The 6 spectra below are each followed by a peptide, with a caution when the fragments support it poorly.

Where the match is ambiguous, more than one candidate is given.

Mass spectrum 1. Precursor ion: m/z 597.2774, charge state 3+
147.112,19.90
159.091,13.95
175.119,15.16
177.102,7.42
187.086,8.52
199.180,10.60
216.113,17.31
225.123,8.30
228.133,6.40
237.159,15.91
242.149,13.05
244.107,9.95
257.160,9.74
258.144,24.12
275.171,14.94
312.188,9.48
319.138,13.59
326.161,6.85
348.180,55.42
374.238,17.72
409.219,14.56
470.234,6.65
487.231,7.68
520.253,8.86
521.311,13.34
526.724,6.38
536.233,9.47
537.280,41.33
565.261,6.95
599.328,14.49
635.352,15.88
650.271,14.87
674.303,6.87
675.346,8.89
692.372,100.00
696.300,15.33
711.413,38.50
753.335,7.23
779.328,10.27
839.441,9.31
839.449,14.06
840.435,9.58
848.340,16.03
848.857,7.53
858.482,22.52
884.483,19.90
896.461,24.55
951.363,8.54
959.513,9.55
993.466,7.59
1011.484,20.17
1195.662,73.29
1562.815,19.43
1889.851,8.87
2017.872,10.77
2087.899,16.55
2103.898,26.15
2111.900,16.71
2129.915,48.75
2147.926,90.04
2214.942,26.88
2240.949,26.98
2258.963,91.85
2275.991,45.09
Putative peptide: GWKDYEN[Deamidated]GFGNFVQK
Probability correct: 0.90
Mods: deamidation on N7; Cleavages seen: 11 of 14
Peak identities: y1 147.11, Imm-W 159.09, a2 216.11, b2 244.11, y2-H2O 257.16, y2-NH3 258.14, y2 275.17, FGN internal 319.14, y3 374.24, b4 487.23, y4 521.31, KDYE internal 536.23, y5 635.35, y6-NH3 675.35, y6 692.37, b6 779.33, y7 839.44, y8 896.46, y9 1011.48

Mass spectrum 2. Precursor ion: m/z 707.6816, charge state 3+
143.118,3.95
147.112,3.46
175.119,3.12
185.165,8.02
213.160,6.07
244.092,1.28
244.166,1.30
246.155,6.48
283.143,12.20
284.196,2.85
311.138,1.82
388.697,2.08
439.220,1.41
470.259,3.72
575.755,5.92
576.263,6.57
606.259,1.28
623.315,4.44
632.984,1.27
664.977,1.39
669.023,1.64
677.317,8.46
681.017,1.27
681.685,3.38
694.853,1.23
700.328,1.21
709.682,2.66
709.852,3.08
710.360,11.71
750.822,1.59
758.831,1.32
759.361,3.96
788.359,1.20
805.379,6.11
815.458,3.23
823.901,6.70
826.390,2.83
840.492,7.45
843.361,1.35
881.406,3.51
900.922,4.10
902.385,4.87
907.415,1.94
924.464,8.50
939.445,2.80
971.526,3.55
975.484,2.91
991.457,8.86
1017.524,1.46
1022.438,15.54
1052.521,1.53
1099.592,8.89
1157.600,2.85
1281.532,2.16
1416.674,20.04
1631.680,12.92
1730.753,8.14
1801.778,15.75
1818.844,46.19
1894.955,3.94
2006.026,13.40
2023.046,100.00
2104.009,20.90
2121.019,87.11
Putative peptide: RRS[Phospho]LGEQDQMTLRPPEK
Probability correct: 0.40
Peak identities: y1 147.11, y4 470.26, b9²⁺ 575.76, b4-NH3 576.26, b13²⁺ 826.39, y7 840.49, b7 907.42, b8-H3PO4 924.46, y8 971.53, b8 1022.44, b9-H3PO4 1052.52, y9 1099.59, b10 1281.53, parent 2121.02

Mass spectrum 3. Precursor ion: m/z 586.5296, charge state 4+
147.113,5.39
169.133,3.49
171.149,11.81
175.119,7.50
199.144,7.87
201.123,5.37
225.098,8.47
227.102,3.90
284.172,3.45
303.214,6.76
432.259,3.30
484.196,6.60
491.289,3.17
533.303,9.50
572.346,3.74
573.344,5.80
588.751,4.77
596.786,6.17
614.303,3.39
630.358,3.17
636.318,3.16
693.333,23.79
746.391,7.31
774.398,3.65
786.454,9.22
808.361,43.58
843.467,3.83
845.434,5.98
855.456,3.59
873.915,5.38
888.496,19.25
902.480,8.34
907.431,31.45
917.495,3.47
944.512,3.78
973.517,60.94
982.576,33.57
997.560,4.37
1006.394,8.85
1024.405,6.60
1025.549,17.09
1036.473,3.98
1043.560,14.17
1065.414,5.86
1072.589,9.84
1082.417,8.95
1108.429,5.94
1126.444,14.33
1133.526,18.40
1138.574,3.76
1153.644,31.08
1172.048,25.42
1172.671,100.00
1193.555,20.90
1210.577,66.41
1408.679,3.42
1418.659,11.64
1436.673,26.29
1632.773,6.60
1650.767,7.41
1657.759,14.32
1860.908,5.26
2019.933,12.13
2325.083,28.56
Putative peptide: HSVC[Carbamidomethyl]INGK[Methyl]WNPEVDC[Carbamidomethyl]TEKR
Probability correct: 0.85
Mods: carbamidomethylation on C4, methylation on K8 and carbamidomethylation on C15; Cleavages seen: 14 of 18
Peak identities: y1 175.12, b2 225.10, y2 303.21, y3 432.26, b4 484.20, y4 533.30, b10-H2O²⁺ 596.79, y5 693.33, y6 808.36, y14²⁺ 873.92, y7 907.43, y8 1036.47, y9 1133.53, parent²⁺ 1172.05, b10-NH3 1193.56, b10 1210.58, a12 1408.68, b12-H2O 1418.66, b12 1436.67, y13 1632.77, b14 1650.77, y16 2019.93

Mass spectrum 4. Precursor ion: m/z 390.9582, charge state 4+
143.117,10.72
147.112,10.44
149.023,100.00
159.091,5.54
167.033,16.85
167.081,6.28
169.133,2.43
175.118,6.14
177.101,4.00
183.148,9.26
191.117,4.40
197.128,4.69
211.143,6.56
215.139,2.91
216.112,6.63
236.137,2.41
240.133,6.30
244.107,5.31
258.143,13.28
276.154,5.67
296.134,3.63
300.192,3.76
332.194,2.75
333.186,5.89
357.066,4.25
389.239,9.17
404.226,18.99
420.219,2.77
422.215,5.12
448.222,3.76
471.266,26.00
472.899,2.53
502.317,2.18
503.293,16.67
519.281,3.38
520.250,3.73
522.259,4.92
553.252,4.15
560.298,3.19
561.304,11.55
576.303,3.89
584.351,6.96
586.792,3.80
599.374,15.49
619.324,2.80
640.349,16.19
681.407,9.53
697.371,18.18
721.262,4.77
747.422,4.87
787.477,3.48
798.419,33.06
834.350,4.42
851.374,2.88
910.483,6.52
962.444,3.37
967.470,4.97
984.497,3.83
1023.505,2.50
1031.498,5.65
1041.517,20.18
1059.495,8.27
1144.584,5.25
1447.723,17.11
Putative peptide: LK[Methyl]EC[Carbamidomethyl]C[Carbamidomethyl]EKPLLEK
Probability correct: 0.55
Could also be: LKEC[Carbamidomethyl]C[Carbamidomethyl]E[Methyl]KPLLEK, 0.15; LKE[Methyl]C[Carbamidomethyl]C[Carbamidomethyl]EKPLLEK, 0.15; LKEC[Carbamidomethyl]C[Carbamidomethyl]EK[Methyl]PLLEK, 0.10
The doubt is over which residue is modified.
Peak identities for the leading candidate: y1 147.11, y2-H2O 258.14, y2 276.15, y5²⁺ 300.19, y3 389.24, y4 502.32, b9²⁺ 586.79, y5 599.37, b6 834.35, b7 962.44, a8 1031.50, b8 1059.50, y11 1447.72

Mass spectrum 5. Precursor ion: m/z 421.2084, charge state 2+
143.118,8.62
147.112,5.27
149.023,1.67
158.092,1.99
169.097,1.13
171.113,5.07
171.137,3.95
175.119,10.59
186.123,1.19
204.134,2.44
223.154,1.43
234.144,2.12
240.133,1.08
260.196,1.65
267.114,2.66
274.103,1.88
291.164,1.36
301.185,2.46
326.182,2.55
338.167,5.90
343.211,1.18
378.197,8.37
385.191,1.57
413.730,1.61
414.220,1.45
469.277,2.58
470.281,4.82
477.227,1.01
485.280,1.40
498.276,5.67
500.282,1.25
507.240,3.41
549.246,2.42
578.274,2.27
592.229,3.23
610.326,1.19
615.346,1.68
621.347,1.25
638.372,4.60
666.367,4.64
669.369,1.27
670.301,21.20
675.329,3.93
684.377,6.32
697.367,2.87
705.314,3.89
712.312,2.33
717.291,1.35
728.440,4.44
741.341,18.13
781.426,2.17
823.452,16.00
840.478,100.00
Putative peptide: VAYESGSK picked at isotope +1
Probability correct: 0.99
Mods: none; Cleavages seen: 7 of 7
Peak identities: a2 143.12, y1 147.11, b2 171.11, y2 234.14, ESG internal 274.10, y3 291.16, y4 378.20, y5 507.24, y6 670.30, y7 741.34

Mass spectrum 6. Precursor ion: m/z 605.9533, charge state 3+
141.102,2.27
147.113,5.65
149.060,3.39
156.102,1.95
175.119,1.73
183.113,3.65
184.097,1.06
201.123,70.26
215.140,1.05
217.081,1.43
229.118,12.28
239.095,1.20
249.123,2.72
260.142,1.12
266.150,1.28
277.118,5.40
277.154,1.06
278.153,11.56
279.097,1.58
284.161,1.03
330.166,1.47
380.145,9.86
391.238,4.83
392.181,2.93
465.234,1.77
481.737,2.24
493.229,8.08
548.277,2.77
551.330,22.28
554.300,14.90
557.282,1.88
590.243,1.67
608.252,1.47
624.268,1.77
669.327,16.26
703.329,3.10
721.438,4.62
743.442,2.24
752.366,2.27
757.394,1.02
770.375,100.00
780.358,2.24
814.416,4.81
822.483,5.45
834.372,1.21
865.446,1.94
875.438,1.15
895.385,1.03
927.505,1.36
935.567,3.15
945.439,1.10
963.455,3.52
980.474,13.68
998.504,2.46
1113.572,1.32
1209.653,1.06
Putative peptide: IC[Carbamidomethyl]DQWDALGSLTH[Carbamidomethyl]SR
Probability correct: 0.35
Peak identities: y1 175.12, y10-H2O²⁺ 548.28, y4 557.28, y6 757.39, y7 814.42, y8 927.51, y10 1113.57

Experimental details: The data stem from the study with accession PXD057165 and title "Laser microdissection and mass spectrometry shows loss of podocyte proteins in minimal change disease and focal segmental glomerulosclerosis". Sample source (organism): Homo sapiens. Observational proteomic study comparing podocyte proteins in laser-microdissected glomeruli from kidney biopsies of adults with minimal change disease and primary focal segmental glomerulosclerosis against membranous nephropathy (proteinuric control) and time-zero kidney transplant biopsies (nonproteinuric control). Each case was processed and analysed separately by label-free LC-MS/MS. FFPE kidney sections on PEN slides, deparaffinized; glomeruli laser-microdissected; proteins extracted by heating at 98°C in Tris/zwittergent, reduced with TCEP, alkylated with iodoacetamide, digested with trypsin/LysC; label-free LC-MS/MS on Q Exactive. Protease used: trypsin. Instrument: Q Exactive.